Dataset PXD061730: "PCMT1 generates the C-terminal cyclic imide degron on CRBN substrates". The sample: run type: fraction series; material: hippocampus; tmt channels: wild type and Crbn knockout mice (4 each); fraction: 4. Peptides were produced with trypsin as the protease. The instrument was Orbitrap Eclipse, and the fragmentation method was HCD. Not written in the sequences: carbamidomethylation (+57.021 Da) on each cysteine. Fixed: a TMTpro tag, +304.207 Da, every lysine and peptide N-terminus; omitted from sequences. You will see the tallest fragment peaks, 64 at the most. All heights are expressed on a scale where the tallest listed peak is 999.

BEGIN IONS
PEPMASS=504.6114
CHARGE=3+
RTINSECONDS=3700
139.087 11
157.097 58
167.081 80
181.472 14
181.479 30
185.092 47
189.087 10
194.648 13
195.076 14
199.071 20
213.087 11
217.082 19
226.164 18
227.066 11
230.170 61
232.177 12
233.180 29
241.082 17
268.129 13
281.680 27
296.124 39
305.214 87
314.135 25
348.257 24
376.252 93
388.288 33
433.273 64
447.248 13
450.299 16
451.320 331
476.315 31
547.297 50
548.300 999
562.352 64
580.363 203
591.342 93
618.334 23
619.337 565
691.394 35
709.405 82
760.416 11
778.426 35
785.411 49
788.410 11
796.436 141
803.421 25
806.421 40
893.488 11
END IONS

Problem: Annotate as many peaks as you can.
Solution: y1 at 451.320 | y1++ at 226.164 | y2 at 580.363 | y3 at 709.405 | y4 at 796.436 | y5 at 893.488 | y5++ at 447.248 | b1 at 376.252 | b2 at 433.273 | b3 at 548.300 | b4 at 619.337 | b6 at 803.421 | y2-H2O at 562.352 | y2-H2O++ at 281.680 | y3-H2O at 691.394 | y4-H2O at 778.426 | b6-H2O at 785.411 | a1 at 348.257 | a4 at 591.342 | PS-CO internal at 157.097 | PS-H2O internal at 167.081 | PS internal at 185.092 | SE-CO internal at 189.087 | SE-H2O internal at 199.071 | SE internal at 217.082 | PSE-H2O internal at 296.124 | PSE internal at 314.135 | tag ion at 305.214

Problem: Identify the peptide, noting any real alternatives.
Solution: AGDAPSEEK, probability 99%

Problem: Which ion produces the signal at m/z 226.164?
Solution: The signal at m/z 226.164 corresponds to y1++, namely the last residue (K), charge 2+.

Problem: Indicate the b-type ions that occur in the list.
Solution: b1, b2, b3, b4 and b6.